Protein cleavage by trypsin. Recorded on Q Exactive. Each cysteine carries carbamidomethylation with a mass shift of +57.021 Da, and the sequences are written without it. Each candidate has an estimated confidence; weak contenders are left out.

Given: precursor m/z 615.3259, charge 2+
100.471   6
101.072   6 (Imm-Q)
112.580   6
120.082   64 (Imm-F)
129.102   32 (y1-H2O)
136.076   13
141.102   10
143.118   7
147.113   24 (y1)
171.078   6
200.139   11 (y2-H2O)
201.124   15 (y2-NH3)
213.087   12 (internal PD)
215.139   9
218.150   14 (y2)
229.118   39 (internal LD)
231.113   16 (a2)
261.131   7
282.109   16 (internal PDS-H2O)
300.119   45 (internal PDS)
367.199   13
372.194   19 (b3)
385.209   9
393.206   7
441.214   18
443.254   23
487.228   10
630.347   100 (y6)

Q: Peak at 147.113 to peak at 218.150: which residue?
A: The gap is 71.037, which matches alanine (A), residue mass 71.037.

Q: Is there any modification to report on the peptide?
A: Yes, report cyclisation to pyroglutamate on the N-terminus.

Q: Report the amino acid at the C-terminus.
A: Lysine [K].

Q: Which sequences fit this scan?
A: [-17.0265]-QFLDIPDSIAK 99%

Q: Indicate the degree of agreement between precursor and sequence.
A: Theoretical m/z 615.3243; mass error +2.7 ppm.

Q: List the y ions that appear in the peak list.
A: y1, y2 and y6.

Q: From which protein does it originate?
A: Uncharacterized protein (TPHV1_120032, A0A0B7GR29, Treponema phagedenis), residues 236 to 246; the same sequence is also encoded elsewhere (other genes: 1).

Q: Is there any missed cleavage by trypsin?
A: Missed sites: 0.